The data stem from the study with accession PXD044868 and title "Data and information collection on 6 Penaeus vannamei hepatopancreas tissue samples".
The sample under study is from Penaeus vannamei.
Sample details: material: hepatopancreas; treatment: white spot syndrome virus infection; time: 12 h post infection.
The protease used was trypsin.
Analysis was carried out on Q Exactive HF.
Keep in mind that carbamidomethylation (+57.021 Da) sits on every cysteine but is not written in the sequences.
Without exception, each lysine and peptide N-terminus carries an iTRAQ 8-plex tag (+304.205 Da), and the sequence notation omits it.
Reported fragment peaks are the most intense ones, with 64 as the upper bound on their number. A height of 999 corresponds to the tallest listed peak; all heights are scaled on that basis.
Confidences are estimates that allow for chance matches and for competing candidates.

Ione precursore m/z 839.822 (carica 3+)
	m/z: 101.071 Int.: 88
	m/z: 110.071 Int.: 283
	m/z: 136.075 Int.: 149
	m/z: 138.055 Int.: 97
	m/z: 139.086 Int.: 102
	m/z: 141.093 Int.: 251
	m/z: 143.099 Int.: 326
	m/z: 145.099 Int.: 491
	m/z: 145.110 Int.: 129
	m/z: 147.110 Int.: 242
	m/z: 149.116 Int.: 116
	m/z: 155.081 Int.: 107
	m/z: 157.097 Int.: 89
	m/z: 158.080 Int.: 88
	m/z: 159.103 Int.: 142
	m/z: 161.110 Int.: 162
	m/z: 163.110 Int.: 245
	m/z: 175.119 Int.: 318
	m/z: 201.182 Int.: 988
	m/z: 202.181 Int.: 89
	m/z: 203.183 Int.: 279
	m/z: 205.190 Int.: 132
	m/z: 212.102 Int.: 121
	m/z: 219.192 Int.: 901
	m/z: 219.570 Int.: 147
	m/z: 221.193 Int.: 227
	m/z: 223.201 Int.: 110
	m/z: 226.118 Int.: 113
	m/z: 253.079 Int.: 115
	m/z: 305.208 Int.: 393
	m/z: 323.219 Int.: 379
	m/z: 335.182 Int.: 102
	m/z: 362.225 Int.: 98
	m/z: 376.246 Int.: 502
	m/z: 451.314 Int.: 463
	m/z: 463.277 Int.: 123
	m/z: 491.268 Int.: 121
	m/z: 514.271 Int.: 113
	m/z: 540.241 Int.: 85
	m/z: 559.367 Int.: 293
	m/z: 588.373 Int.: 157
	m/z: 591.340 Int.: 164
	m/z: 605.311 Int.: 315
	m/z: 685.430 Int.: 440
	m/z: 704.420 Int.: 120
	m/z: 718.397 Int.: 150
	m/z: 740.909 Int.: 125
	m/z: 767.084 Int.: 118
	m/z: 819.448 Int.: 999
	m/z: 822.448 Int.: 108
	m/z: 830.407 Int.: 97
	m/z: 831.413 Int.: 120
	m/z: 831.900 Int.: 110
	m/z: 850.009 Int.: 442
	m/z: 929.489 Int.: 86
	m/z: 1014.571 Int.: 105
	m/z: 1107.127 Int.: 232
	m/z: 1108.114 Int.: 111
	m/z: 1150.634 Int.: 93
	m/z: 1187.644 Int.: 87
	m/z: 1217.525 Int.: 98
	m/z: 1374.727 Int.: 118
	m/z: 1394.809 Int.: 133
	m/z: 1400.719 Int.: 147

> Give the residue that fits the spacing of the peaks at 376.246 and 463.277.
Measured gap 87.031 versus residue mass 87.032: a match to serine (S).

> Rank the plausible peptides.
1. ASQLDPQGALDKPHK 99%

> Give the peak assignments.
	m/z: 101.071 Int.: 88 imm(Q)
	m/z: 110.071 Int.: 283 imm(H)
	m/z: 136.075 Int.: 149 none
	m/z: 138.055 Int.: 97 none
	m/z: 139.086 Int.: 102 none
	m/z: 141.093 Int.: 251 none
	m/z: 143.099 Int.: 326 none
	m/z: 145.099 Int.: 491 none
	m/z: 145.110 Int.: 129 none
	m/z: 147.110 Int.: 242 none
	m/z: 149.116 Int.: 116 none
	m/z: 155.081 Int.: 107 none
	m/z: 157.097 Int.: 89 none
	m/z: 158.080 Int.: 88 none
	m/z: 159.103 Int.: 142 none
	m/z: 161.110 Int.: 162 none
	m/z: 163.110 Int.: 245 none
	m/z: 175.119 Int.: 318 none
	m/z: 201.182 Int.: 988 none
	m/z: 202.181 Int.: 89 none
	m/z: 203.183 Int.: 279 none
	m/z: 205.190 Int.: 132 none
	m/z: 212.102 Int.: 121 none
	m/z: 219.192 Int.: 901 none
	m/z: 219.570 Int.: 147 none
	m/z: 221.193 Int.: 227 none
	m/z: 223.201 Int.: 110 none
	m/z: 226.118 Int.: 113 none
	m/z: 253.079 Int.: 115 none
	m/z: 305.208 Int.: 393 whole tag
	m/z: 323.219 Int.: 379 none
	m/z: 335.182 Int.: 102 none
	m/z: 362.225 Int.: 98 none
	m/z: 376.246 Int.: 502 b1
	m/z: 451.314 Int.: 463 y1
	m/z: 463.277 Int.: 123 b2
	m/z: 491.268 Int.: 121 none
	m/z: 514.271 Int.: 113 none
	m/z: 540.241 Int.: 85 none
	m/z: 559.367 Int.: 293 y4(2+)
	m/z: 588.373 Int.: 157 y2
	m/z: 591.340 Int.: 164 b3
	m/z: 605.311 Int.: 315 none
	m/z: 685.430 Int.: 440 y3
	m/z: 704.420 Int.: 120 b4
	m/z: 718.397 Int.: 150 none
	m/z: 740.909 Int.: 125 none
	m/z: 767.084 Int.: 118 none
	m/z: 819.448 Int.: 999 b5
	m/z: 822.448 Int.: 108 none
	m/z: 830.407 Int.: 97 none
	m/z: 831.413 Int.: 120 none
	m/z: 831.900 Int.: 110 none
	m/z: 850.009 Int.: 442 y10(2+)
	m/z: 929.489 Int.: 86 none
	m/z: 1014.571 Int.: 105 none
	m/z: 1107.127 Int.: 232 none
	m/z: 1108.114 Int.: 111 none
	m/z: 1150.634 Int.: 93 none
	m/z: 1187.644 Int.: 87 none
	m/z: 1217.525 Int.: 98 none
	m/z: 1374.727 Int.: 118 none
	m/z: 1394.809 Int.: 133 none
	m/z: 1400.719 Int.: 147 b11

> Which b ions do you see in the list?
b1, b2, b3, b4, b5 and b11.

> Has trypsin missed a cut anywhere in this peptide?
The peptide contains none.

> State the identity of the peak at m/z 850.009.
The peak at m/z 850.009 belongs to y10(2+), i.e. the last 10 residues (PQGALDKPHK), charge 2+.

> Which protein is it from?
LicD/FKTN/FKRP nucleotidyltransferase domain-containing protein (C7M84_008733, A0A3R7PIB0), residues 104 to 118.